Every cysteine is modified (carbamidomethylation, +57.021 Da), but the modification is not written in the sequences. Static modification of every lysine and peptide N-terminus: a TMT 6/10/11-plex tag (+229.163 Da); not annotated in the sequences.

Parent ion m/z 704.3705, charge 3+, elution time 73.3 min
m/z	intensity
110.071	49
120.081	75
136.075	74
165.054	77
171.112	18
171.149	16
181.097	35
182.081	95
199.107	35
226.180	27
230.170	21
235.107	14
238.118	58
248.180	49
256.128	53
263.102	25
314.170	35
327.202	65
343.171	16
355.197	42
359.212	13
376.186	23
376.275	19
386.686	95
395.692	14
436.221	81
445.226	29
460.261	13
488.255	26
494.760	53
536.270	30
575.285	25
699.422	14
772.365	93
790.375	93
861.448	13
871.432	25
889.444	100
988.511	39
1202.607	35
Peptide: EESQSVVVDFLLPTGVY (confidence 99%)
PTMs: only the fixed ones
Molecular formula: C94[13C]4H152N19[15N]O31
Calculated mass: 2110.1037 Da
Matched intensity: 65%
Peptide ends: one end was not made by the enzyme
What each peak is: b6 = 889.444, y1 = 182.081, b5-H2O = 772.365, b5 = 790.375, imm(F) = 120.081, imm(Y) = 136.075, internal PTG-H2O = 238.118, internal PTG = 256.128, internal PTGV = 355.197, b7 = 988.511, internal PT = 199.107, internal PT-H2O = 181.097, b9 = 1202.607, internal VVD = 314.170, y5 = 536.270, b2 = 488.255, b6-H2O = 871.432, internal DF = 263.102, b3 = 575.285, internal DFL = 376.186, tag ion = 230.170, internal PT-CO = 171.112, internal DF-CO = 235.107, a6 = 861.448, a2 = 460.261, b1 = 359.212

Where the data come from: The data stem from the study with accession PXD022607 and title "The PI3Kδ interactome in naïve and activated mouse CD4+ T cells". In terms of species, the sample is from Mus musculus. Sample details: material: CD4+ T cell blasts; extract: streptavidin affinity purification; mixed: p110δ-AviTag vs control pull-down, unstimulated vs TCR-stimulated. Proteolysis: trypsin. Fragmentation: HCD; instrument: Q Exactive Plus.